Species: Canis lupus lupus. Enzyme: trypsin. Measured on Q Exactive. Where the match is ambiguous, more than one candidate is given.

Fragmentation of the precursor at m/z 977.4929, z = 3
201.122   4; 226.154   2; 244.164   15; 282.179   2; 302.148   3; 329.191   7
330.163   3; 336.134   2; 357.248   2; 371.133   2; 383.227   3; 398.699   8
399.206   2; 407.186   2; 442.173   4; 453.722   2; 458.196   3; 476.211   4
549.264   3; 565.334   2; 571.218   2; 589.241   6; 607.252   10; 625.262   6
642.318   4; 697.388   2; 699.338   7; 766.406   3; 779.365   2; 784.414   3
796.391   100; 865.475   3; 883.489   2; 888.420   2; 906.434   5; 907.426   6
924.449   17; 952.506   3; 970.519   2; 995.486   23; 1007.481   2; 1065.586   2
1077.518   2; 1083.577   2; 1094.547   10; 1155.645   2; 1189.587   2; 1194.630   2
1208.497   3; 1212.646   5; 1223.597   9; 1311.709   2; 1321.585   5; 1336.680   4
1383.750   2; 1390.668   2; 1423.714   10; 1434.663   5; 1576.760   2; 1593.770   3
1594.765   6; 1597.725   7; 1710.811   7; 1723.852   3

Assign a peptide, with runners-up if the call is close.
ATFSSMPLATSINSVSLEVAQPGPSEGPR (confident)

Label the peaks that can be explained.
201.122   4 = int(SI); 226.154   2 = n/a; 244.164   15 = n/a; 282.179   2 = int(PLA); 302.148   3 = b3-H2O; 329.191   7 = y3
330.163   3 = int(SLE); 336.134   2 = n/a; 357.248   2 = n/a; 371.133   2 = n/a; 383.227   3 = int(PLAT); 398.699   8 = y8^2
399.206   2 = n/a; 407.186   2 = b4; 442.173   4 = n/a; 453.722   2 = y9-H2O^2; 458.196   3 = n/a; 476.211   4 = b5-H2O
549.264   3 = n/a; 565.334   2 = n/a; 571.218   2 = n/a; 589.241   6 = n/a; 607.252   10 = b6-H2O; 625.262   6 = b6
642.318   4 = y6; 697.388   2 = n/a; 699.338   7 = y7; 766.406   3 = n/a; 779.365   2 = y8-NH3; 784.414   3 = n/a
796.391   100 = y8; 865.475   3 = n/a; 883.489   2 = n/a; 888.420   2 = b9-H2O; 906.434   5 = b9; 907.426   6 = y9-NH3
924.449   17 = y9; 952.506   3 = n/a; 970.519   2 = n/a; 995.486   23 = y10; 1007.481   2 = b10; 1065.586   2 = n/a
1077.518   2 = y11-NH3; 1083.577   2 = n/a; 1094.547   10 = y11; 1155.645   2 = n/a; 1189.587   2 = b12-H2O; 1194.630   2 = n/a
1208.497   3 = n/a; 1212.646   5 = n/a; 1223.597   9 = y12; 1311.709   2 = n/a; 1321.585   5 = n/a; 1336.680   4 = y13
1383.750   2 = n/a; 1390.668   2 = b14-H2O; 1423.714   10 = y14; 1434.663   5 = n/a; 1576.760   2 = b16-H2O; 1593.770   3 = n/a
1594.765   6 = b16; 1597.725   7 = n/a; 1710.811   7 = n/a; 1723.852   3 = y17

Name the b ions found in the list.
b4, b6, b9, b10 and b16.

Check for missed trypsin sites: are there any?
No, none.

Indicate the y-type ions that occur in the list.
y3, y6, y7, y8, y9, y10, y11, y12, y13, y14 and y17.

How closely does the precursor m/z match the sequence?
Error in ppm: +2.6 (calculated m/z 977.4903).